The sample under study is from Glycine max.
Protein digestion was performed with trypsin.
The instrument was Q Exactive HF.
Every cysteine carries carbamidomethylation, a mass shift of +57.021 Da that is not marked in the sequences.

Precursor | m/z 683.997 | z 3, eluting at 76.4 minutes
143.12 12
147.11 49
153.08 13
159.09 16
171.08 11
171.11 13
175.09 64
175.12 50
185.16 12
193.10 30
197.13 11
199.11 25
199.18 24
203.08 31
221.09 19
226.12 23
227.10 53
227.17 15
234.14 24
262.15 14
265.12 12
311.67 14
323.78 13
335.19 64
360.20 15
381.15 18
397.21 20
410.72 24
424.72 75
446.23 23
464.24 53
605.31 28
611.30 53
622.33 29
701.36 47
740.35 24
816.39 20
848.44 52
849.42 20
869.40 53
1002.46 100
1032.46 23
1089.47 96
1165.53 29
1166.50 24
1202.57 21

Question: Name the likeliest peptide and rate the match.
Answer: KIHENPELGYEEFETSK - almost certain

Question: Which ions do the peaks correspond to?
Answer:
  143.12 internal LG-CO
  147.11 y1
  171.11 internal LG
  193.10 internal GY-CO
  199.11 internal PE-CO
  221.09 internal GY
  227.10 internal PE
  234.14 y2
  311.67 b5(2+)
  335.19 y3
  360.20 b6(2+)
  397.21 internal PELG
  424.72 b7(2+)
  446.23 y4-H2O
  464.24 y4
  605.31 b5-NH3
  611.30 y5
  622.33 b5
  701.36 b6-H2O
  740.35 y6
  848.44 b7
  869.40 y7
  1032.46 y8
  1089.47 y9
  1202.57 y10

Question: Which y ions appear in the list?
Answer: y1, y2, y3, y4, y5, y6, y7, y8, y9 and y10.

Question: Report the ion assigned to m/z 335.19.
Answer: It is y3 at m/z 335.19: the last 3 residues (TSK), charge 1+.

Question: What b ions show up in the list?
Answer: b5, b6 and b7.

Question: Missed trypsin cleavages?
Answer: The missed-cleavage count is 1, with no cut after K1.